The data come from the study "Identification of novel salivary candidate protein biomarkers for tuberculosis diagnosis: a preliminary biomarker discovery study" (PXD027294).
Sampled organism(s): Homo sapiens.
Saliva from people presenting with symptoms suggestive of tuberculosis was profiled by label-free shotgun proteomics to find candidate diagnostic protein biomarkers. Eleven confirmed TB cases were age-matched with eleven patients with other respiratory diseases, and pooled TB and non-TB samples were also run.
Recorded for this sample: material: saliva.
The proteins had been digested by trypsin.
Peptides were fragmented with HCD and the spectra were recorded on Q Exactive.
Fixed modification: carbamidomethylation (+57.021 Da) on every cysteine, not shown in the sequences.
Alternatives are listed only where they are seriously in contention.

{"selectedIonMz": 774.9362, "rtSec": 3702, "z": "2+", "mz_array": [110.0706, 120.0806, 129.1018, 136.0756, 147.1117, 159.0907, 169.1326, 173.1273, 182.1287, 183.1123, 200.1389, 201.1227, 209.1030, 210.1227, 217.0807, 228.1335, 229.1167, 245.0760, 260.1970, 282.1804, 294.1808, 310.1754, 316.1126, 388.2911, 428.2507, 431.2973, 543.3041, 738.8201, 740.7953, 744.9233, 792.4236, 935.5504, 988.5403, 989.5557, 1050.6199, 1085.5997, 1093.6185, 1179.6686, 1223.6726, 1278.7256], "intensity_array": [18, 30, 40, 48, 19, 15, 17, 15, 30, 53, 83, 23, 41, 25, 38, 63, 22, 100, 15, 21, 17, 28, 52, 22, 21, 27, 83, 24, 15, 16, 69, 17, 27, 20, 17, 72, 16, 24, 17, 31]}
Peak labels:
147.1117  y1 +K
260.1970  y2 +L
431.2973  y3 +K[+43.0058]
935.5504  y7
1093.6185  y9 +SA
228.1335  b2 +QV
129.1018  y1-H2O
989.5557  y8-NH3
210.1227  b2-H2O
310.1754  b3-NH3
200.1389  a2
136.0756  Imm-Y
Possible sequences: {"QVVESAYEVIK[+43.0058]LK": 0.80}